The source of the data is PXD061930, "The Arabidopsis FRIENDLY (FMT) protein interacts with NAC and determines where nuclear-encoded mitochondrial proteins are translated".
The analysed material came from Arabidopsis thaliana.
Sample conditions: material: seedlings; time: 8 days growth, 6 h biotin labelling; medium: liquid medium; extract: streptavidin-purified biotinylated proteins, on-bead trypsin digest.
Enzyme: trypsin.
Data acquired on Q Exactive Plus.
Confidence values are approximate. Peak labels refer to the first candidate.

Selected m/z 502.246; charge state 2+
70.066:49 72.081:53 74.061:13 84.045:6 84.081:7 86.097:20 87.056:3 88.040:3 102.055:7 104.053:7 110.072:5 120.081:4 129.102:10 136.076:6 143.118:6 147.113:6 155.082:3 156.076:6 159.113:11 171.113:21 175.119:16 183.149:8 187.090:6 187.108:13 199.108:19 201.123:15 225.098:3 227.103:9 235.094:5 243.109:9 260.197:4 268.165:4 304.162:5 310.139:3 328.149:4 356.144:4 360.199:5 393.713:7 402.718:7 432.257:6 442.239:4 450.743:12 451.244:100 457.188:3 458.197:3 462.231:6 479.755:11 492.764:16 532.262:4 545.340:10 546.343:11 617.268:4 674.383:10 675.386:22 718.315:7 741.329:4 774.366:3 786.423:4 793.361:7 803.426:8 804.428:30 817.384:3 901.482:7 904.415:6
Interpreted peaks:
- y_1+ +H, 156.08
- y_2+ +S, 243.11
- y_5+ +NPY, 617.27
- y_6+ +T, 718.32
- y_7+ +V, 817.38
- y_8+ +S, 904.42
- b_2+ +VS, 187.11
- y_2-H2O+, 225.10
- b_3-H2O+, 268.17
- a_2+, 159.11
- imm P, 70.07
- imm V, 72.08
- imm T, 74.06
- imm N, 87.06
- imm H, 110.07
- imm Y, 136.08
Ranking:
1. VSVTNPYSH | probable
Modified residues: none
Formula: C44H66N12O15
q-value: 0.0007
Precursor neutral mass: 1002.477 Da
Specificity: one end was not made by the enzyme
Residues whose order the peaks leave open: N5-Y7